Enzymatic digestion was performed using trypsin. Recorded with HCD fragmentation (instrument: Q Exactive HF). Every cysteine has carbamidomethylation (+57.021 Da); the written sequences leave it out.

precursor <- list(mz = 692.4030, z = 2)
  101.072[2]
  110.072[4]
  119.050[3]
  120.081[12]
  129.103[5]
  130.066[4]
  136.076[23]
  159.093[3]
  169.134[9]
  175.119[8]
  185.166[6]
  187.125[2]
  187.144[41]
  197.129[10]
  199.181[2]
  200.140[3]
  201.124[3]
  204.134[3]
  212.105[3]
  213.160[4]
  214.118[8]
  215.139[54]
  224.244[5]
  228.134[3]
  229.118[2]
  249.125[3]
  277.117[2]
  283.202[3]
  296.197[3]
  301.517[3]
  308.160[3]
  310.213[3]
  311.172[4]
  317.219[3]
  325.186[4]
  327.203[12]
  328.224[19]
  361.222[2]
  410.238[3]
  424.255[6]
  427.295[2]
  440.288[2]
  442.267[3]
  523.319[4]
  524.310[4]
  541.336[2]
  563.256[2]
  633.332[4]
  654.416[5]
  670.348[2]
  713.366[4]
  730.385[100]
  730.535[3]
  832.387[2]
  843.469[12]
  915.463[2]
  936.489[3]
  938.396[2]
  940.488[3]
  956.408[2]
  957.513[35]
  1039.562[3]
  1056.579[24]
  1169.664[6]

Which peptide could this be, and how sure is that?
TLIVNLPGSTGGVR
Match confidence: confident, 99%

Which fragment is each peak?
175.119 (y(1)), 185.166 (int. IV-CO), 187.144 (a(2)), 197.129 (b(2)-H2O), 200.140 (int. NL-CO), 213.160 (int. IV), 214.118 (int. VN), 215.139 (b(2)), 228.134 (int. NL), 310.213 (b(3)-H2O), 325.186 (int. NLP), 327.203 (int. IVN), 328.224 (b(3)), 424.255 (int. VNLP), 427.295 (b(4)), 440.288 (int. LIVN), 523.319 (b(5)-H2O), 524.310 (b(5)-NH3), 541.336 (b(5)), 633.332 (y(7)), 654.416 (b(6)), 713.366 (y(8)-NH3), 730.385 (y(8)), 843.469 (y(9)), 940.488 (y(10)-NH3), 957.513 (y(10)), 1039.562 (y(11)-NH3), 1056.579 (y(11)), 1169.664 (y(12))

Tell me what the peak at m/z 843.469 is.
Identity of m/z 843.469: y(9) - the last 9 residues (LPGSTGGVR), charge 1+.

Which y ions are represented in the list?
y1, y7, y8, y9, y10, y11 and y12.